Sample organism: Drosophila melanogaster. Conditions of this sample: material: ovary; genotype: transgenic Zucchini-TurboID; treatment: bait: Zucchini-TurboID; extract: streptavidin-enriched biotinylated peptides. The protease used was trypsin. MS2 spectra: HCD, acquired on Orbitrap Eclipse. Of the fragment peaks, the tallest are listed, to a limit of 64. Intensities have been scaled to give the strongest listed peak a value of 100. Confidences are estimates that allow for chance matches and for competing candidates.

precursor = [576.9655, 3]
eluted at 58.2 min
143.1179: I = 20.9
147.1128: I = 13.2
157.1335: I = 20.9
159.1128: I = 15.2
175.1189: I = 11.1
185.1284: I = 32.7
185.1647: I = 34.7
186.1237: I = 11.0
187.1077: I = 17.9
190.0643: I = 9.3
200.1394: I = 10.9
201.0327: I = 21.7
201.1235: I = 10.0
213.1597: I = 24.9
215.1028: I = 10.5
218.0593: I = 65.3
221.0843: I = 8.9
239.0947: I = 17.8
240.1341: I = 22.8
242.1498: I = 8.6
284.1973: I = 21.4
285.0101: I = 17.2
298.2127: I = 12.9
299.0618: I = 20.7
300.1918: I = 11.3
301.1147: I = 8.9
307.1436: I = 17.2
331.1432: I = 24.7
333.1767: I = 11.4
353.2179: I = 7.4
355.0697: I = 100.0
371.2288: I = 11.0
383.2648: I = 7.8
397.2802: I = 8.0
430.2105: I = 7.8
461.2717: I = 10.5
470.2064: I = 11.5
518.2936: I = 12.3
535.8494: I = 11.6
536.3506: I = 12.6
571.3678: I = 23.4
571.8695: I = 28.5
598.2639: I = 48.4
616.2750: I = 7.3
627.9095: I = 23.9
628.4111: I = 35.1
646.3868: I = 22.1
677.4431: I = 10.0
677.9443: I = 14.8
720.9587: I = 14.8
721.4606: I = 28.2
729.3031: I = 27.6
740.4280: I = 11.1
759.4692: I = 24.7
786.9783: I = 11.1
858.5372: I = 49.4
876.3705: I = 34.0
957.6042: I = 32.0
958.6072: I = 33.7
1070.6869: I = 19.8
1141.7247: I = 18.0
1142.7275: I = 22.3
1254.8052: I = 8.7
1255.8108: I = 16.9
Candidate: LAGIVGASAIFMGAYC[Carbamidomethyl]K, firm
Mods: carbamidomethylation on C16 | Monoisotopic mass: 1727.8739 Da | Matched intensity: 17% | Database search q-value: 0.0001
What each peak is: y1 147.1128; y2 307.1436; y3 470.2064; y5 598.2639; y6 729.3031; y7 876.3705; b2 185.1284; b3 242.1498; b9 740.4280; a2 157.1335